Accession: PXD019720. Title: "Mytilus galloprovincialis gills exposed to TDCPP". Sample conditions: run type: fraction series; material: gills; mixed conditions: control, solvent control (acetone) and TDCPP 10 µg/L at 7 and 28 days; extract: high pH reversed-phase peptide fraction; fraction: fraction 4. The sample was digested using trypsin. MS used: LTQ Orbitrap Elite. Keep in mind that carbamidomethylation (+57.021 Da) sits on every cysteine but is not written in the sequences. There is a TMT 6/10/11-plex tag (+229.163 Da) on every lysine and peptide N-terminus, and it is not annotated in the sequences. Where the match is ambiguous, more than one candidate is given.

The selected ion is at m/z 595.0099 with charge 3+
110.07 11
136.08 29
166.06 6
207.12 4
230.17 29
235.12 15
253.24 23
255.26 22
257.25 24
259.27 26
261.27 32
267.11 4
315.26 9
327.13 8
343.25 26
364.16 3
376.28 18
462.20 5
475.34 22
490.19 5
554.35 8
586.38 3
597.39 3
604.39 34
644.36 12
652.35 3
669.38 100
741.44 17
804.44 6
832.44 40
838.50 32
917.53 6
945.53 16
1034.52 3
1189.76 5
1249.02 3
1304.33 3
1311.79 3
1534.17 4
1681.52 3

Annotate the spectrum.
376.28 (y1), 475.34 (y2), 604.39 (y3), 741.44 (y4), 838.50 (y5), 343.25 (b1), 554.35 (b3), 669.38 (b4), 832.44 (b5), 945.53 (b6), 586.38 (y3-H2O), 652.35 (b4-NH3), 315.26 (a1), 804.44 (a5), 917.53 (a6), 207.12 (int(PH-CO)), 235.12 (int(PH)), 267.11 (int(HE)), 327.13 (int(PND)), 364.16 (int(PHE)), 490.19 (int(PNDY)), 110.07 (Imm-H), 136.08 (Imm-Y), 230.17 (whole tag)

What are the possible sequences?
LPNDYIPHEVK [99%]

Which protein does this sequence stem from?
Dynein heavy chain, axonemal (MGAL_10B002493, A0A8B6FN07), residues 3708 to 3718.